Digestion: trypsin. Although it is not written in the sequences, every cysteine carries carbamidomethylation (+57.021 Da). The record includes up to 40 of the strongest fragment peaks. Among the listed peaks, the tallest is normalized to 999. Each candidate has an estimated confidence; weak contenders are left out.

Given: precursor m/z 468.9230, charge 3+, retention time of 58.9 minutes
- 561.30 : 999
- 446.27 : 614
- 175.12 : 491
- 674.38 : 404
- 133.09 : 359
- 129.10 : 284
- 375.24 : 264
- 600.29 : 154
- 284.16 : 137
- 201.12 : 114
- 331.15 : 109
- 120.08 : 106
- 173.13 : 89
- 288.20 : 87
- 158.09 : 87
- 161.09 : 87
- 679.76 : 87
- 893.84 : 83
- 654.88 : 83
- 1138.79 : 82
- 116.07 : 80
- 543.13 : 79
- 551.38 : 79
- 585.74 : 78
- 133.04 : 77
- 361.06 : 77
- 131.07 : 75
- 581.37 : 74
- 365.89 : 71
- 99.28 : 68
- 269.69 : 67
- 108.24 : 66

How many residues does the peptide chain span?
Number of residues: 13.

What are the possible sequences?
TSLVCGLLDASLR
Conf.: almost certain

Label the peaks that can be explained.
133.04 is C(cam) immonium; 158.09 is y1-17; 161.09 is a2; 173.13 is internal SL-28; 175.12 is y1; 201.12 is internal SL; 284.16 is b3-18; 288.20 is y2; 331.15 is internal CGL; 375.24 is y3; 446.27 is y4; 561.30 is y5; 600.29 is b6-18; 674.38 is y6

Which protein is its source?
Phenylalanine--tRNA ligase beta subunit (pheT, P56145, Helicobacter pylori), residues 529 to 541.

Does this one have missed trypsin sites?
Zero.